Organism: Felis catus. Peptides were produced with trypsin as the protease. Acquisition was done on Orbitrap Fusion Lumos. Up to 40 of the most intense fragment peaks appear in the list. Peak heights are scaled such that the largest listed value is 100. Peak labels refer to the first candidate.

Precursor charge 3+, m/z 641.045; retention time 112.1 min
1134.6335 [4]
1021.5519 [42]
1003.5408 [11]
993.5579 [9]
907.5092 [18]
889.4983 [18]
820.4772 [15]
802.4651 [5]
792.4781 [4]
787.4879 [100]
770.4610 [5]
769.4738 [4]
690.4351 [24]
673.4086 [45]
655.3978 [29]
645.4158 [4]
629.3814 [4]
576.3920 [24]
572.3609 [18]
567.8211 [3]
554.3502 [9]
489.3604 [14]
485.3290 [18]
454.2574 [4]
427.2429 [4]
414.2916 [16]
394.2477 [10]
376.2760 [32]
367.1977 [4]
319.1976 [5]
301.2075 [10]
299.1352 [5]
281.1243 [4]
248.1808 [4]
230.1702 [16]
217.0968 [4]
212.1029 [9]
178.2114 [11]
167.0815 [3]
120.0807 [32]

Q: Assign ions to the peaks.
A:
| m/z | ion |
|---|---|
| 376.28 | y1+ |
| 489.36 | y2+ |
| 576.39 | y3+ |
| 690.44 | y4+ |
| 787.49 | y5+ |
| 394.25 | y5++ |
| 301.21 | b1+ |
| 414.29 | b2+ |
| 485.33 | b3+ |
| 572.36 | b4+ |
| 673.41 | b5+ |
| 820.48 | b6+ |
| 907.51 | b7+ |
| 1021.55 | b8+ |
| 1134.63 | b9+ |
| 769.47 | y5-H2O+ |
| 770.46 | y5-NH3+ |
| 554.35 | b4-H2O+ |
| 655.40 | b5-H2O+ |
| 802.47 | b6-H2O+ |
| 889.50 | b7-H2O+ |
| 1003.54 | b8-H2O+ |
| 645.42 | a5+ |
| 792.48 | a6+ |
| 993.56 | a8+ |
| 212.10 | internal-PN |
| 281.12 | internal-PNS-H2O |
| 299.14 | internal-PNS |
| 120.08 | imm(F) |
| 230.17 | cleaved tag |

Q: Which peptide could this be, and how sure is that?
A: [TMT6plex]-AIASTFSNIPNSLK[TMT6plex]
Probability: 0.99

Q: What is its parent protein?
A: Apolipoprotein C-I (APOC1, P0DM82), residues 29 to 42; it is shared, with other genes numbering 1.

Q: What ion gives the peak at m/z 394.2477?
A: The signal at m/z 394.2477 is annotated y5++: the last 5 residues (PNSLK), charge 2+.

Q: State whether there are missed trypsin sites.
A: None were missed.